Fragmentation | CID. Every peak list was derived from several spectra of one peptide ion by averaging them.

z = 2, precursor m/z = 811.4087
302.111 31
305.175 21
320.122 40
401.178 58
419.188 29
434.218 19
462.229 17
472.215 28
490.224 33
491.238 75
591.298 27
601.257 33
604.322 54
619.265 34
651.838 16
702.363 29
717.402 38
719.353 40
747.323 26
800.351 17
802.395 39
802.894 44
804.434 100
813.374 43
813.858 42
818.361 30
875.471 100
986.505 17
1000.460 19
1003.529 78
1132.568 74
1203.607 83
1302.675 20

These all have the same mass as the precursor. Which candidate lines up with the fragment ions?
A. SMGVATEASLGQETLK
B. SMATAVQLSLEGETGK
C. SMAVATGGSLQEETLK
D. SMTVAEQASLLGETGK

Option: D; peptide: SMTVAEQASLLGETGK.

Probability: 0.99
Peak annotations: y8 804.43 | y9 875.47 | y12 1203.61 | y10 1003.53 | y5 491.24 | y11 1132.57 | b4-H2O 401.18 | y6 604.32 | parent-H2O^2+i 802.89 | b3 320.12 | parent-H2O^2 802.40 | y7 717.40 | b6 619.27 | b5 490.22 | b6-H2O 601.26 | b3-H2O 302.11 | b8 818.36 | y14^2 702.36 | b4 419.19 | b5-H2O 472.22 | b7 747.32 | y3 305.18 | y13 1302.68 | y4 434.22 | b10-H2O 1000.46 | a5 462.23 | b8-H2O 800.35 | y10-NH3 986.51 | y13^2 651.84